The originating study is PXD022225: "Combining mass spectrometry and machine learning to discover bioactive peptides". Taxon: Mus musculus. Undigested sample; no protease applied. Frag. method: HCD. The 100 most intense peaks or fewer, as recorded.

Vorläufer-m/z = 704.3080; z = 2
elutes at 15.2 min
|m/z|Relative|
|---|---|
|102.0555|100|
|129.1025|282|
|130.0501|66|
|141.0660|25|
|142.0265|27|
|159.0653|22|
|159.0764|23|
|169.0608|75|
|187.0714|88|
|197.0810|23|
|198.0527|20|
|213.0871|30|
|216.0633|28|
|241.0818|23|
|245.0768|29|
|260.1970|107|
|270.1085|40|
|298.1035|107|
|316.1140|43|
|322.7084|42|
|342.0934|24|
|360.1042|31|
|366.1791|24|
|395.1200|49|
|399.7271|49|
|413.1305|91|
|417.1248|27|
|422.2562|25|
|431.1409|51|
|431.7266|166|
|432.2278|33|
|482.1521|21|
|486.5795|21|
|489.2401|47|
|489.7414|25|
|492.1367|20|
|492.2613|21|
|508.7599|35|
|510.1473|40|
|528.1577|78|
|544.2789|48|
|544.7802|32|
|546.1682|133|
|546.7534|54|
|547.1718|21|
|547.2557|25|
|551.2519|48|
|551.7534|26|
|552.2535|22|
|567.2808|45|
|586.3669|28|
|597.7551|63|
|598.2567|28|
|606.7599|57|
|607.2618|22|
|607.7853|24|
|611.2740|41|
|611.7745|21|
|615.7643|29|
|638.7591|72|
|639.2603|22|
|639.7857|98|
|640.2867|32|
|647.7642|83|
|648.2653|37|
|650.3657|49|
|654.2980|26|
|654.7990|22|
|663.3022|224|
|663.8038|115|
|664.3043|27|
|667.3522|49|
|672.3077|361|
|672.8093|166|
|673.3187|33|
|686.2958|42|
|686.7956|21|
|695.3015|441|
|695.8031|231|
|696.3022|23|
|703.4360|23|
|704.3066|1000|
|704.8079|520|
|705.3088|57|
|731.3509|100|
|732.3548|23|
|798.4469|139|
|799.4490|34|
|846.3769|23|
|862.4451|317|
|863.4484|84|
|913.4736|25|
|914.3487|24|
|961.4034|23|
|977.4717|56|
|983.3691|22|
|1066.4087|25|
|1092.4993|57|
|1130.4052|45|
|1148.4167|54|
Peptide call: EGEDDPDRSM[+15.9949]KL, very high
Mods: oxidation on M10; Calculated monoisotopic mass: 1406.5984 Da; Share of listed intensity explained: 73%; Backbone bonds with an ion: 9 of 11; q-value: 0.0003; Protein's organism: Mus musculus
Peak labels:
- 102.0555: a1
- 159.0764: a2
- 169.0608: b2-H2O
- 187.0714: b2
- 213.0871: int(DP)
- 245.0768: int(ED)
- 260.1970: y2
- 298.1035: b3-H2O
- 316.1140: b3
- 342.0934: int(EDD-H2O)
- 360.1042: int(EDD)
- 399.7271: y7-CH4SO++
- 413.1305: b4-H2O
- 417.1248: int(GEDD)
- 431.1409: b4
- 431.7266: y7++
- 432.2278: y7++ 13C
- 489.2401: y8++
- 489.7414: y8++ 13C
- 528.1577: b5-H2O
- 546.1682: b5
- 546.7534: y9++
- 547.1718: b5 13C
- 547.2557: y9++ 13C
- 586.3669: y5-CH4SO
- 607.7853: y11-CH4SO++
- 611.2740: y10++
- 611.7745: y10++ 13C
- 638.7591: b11++
- 639.2603: b11++ 13C
- 639.7857: y11++
- 640.2867: y11++ 13C
- 650.3657: y5
- 672.3077: prec-CH4SO++
- 672.8093: prec-CH4SO++ 13C
- 695.3015: prec-H2O++
- 695.8031: prec-H2O++ 13C
- 696.3022: prec-H2O++ 13C2
- 704.3066: prec++
- 704.8079: prec++ 13C
- 705.3088: prec++ 13C2
- 731.3509: int(PDRSM[+15.9949]K)
- 732.3548: int(PDRSM[+15.9949]K) 13C
- 798.4469: y7-CH4SO
- 799.4490: y7-CH4SO 13C
- 862.4451: y7
- 863.4484: y7 13C
- 913.4736: y8-CH4SO
- 914.3487: b8
- 977.4717: y8
- 983.3691: b9-H2O
- 1092.4993: y9
- 1130.4052: b10-H2O
- 1148.4167: b10